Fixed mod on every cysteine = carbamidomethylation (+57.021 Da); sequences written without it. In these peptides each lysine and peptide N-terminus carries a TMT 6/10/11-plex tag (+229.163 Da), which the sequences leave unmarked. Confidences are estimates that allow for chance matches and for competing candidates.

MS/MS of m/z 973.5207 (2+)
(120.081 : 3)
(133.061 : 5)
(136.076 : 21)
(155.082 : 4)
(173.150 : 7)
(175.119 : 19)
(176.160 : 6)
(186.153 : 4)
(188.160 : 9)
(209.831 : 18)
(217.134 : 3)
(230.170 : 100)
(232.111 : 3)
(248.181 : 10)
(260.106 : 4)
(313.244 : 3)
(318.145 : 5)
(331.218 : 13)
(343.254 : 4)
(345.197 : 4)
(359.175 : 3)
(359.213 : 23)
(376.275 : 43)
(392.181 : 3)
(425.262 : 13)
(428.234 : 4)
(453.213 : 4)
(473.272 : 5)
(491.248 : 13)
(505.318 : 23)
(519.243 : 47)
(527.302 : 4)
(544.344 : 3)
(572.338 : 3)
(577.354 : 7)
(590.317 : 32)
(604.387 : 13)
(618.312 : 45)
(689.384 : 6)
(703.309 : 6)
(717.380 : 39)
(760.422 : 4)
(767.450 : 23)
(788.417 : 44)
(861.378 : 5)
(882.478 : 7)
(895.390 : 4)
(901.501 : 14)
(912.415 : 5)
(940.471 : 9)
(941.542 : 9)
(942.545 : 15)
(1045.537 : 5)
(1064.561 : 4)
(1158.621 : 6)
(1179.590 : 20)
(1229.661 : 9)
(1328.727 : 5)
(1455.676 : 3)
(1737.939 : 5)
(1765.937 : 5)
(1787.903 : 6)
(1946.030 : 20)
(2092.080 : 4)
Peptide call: ECVVALYDYVEK (very strong)
Bonds covered: 11 of 11 | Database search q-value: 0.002 | Observed mass: 1945.027 Da
Assignments: immonium Y at 136.076, cleaved tag at 230.170, internal-CV-CO at 232.111, internal-CV at 260.106, a1 at 331.218, internal-CVV at 359.175, b1 at 359.213, y1 at 376.275, internal-LYD at 392.181, a2 at 491.248, y2 at 505.318, b2 at 519.243, a3 at 590.317, y3 at 604.387, b3 at 618.312, a4 at 689.384, b4 at 717.380, a5 at 760.422, y4 at 767.450, b5 at 788.417, y5 at 882.478, b6 at 901.501, y6 at 1045.537, b7 at 1064.561, y7 at 1158.621, b8 at 1179.590, y8 at 1229.661, y9 at 1328.727, parent at 1946.030

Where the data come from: Recorded for this sample: organism: Eulimnogammarus verrucosus; material: whole body; mixed conditions: heat shock (24.6 °C, 24 h), control 6 °C before and after exposition, pooled reference. Protease: trypsin. These spectra were measured on Q Exactive. Fragment peaks have been charge-reduced to 1+ wherever their charge could be determined.